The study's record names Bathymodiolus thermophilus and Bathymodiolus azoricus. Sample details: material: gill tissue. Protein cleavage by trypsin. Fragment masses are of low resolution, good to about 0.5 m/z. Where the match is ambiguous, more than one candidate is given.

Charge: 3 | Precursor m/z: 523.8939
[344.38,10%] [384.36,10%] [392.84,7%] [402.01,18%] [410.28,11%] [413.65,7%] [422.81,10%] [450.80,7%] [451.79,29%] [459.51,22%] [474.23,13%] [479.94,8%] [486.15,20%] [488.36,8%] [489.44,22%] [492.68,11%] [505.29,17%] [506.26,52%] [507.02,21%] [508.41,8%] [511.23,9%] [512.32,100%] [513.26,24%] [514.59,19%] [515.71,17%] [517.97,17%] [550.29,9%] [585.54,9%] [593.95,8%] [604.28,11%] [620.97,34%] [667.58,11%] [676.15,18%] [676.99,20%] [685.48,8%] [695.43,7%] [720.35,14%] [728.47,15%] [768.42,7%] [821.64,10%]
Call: NSQWHDDHSTGGTK (confidence 0.99)
Mods: none
Molecular formula: C64H92N22O25
Error: -0.3 ppm
Residues the ladder does not order: S2-Q3, W4-H5, S9-K14
Peaks accounted for:
  550.29 y6
  344.38 y7(2+)
  402.01 y8(2+)
  459.51 y9(2+)
  620.97 y11(2+)
  728.47 y13(2+)
  486.15 y13(3+)
  768.42 b6
  392.84 y8-H2O(2+)
  517.97 p-H2O(3+)